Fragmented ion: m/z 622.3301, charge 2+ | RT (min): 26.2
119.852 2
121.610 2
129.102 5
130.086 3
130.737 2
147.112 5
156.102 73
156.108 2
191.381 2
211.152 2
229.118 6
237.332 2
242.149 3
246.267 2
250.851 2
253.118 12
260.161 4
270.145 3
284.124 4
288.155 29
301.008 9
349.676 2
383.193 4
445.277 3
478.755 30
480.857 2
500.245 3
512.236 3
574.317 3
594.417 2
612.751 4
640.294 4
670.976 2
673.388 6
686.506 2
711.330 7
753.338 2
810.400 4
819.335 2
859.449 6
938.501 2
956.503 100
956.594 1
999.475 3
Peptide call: SK(lac)PGEVEQAVK
Confidence in the match: 0.90
Next best: nothing close
Formula: C53H90N14O20 | Calculated mass: 1242.6456 Da | Bond coverage: 6 of 10 | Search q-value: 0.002
Labelled peaks: 956.503 [y9]; 478.755 [y9++]; 288.155 [b2]; 229.118 [internal EV]; 859.449 [y8]; 673.388 [y6]; 147.112 [y1]; 129.102 [y1-H2O]; 640.294 [internal PGEVEQ]; 284.124 [internal PGE]; 260.161 [a2]; 383.193 [internal PGEV]; 130.086 [y1-NH3]; 512.236 [internal PGEVE]; 270.145 [b2-H2O]; 445.277 [y4]; 574.317 [y5]; 938.501 [y9-H2O]

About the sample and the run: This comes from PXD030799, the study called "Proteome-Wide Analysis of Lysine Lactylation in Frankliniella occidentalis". The material is from Frankliniella sp. BIOUG14947-G11. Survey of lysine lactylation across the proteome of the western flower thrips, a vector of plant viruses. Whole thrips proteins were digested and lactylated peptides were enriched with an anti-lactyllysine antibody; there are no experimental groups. Sample details: material: whole insect; extract: anti-lactyllysine immunoaffinity enrichment. Digested with trypsin. Tandem mass spectra were obtained on Q Exactive HF by means of HCD fragmentation.